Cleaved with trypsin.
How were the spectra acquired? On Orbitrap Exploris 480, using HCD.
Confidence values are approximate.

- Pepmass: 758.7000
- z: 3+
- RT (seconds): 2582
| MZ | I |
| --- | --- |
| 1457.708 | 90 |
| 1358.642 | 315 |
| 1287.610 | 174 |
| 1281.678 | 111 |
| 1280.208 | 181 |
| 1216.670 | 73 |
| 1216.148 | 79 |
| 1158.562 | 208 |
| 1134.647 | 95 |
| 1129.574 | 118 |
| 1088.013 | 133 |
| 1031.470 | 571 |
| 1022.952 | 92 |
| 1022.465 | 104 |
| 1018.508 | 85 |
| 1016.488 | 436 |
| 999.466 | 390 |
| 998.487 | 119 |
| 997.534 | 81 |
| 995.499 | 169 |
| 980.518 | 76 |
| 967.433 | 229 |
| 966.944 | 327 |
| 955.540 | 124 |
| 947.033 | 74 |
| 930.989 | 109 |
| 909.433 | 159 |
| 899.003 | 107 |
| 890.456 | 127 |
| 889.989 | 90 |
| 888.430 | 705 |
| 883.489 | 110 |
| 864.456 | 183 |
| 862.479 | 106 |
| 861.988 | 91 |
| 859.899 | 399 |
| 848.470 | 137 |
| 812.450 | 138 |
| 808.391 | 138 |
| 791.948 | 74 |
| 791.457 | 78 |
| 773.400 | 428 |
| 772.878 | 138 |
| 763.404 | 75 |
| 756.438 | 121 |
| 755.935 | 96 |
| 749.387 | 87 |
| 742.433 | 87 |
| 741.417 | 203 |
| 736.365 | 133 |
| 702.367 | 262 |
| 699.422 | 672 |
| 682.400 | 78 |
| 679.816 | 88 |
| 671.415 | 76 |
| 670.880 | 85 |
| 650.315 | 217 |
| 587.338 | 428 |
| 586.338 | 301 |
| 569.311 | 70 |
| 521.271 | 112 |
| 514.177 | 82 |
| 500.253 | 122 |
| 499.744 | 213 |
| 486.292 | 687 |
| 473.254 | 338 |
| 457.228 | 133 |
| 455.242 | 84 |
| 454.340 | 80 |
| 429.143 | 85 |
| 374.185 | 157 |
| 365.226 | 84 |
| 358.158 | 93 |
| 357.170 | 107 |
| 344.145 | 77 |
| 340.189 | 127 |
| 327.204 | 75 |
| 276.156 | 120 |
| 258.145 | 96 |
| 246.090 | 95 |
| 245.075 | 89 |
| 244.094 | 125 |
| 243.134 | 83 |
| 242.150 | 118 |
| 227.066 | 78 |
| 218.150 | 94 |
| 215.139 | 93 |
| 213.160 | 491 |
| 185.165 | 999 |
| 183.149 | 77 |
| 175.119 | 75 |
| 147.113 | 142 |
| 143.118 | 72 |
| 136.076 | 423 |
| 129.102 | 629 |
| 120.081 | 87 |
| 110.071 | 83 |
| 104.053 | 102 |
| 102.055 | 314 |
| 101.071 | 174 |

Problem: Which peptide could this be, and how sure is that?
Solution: VLEDVCASVAEYMKNQEFAK
Probability correct: 0.99

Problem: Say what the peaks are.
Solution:
y1	147.113
y2	218.150
y6	736.365
y7	864.456
y8	995.499
y9	1158.562
y10	1287.610
y11	1358.642
y11(2+)	679.816
y12	1457.708
y13(2+)	772.878
y14(2+)	808.391
y15(2+)	859.899
y16(2+)	909.433
y17(2+)	966.944
y18(2+)	1031.470
y19(2+)	1088.013
b2	213.160
b4	457.228
y1-H2O	129.102
y18-H2O(2+)	1022.465
y18-NH3(2+)	1022.952
a2	185.165
internal ASV	258.145
internal EDV	344.145
imm(Q)	101.071
imm(E)	102.055
imm(M)	104.053
imm(F)	120.081
imm(Y)	136.076
Probably co-isolated: MNKVLIPTKLSDVAANTLKTAGYEVIQDADTPLEK (5+), giving b2 246.090, y2 276.156, b3 374.185, b4 473.254, y4 486.292, b5 586.338, y5 587.338, b6 699.422, y6 702.367, y7 773.400, y8 888.430, y9 1016.488, y10 1129.574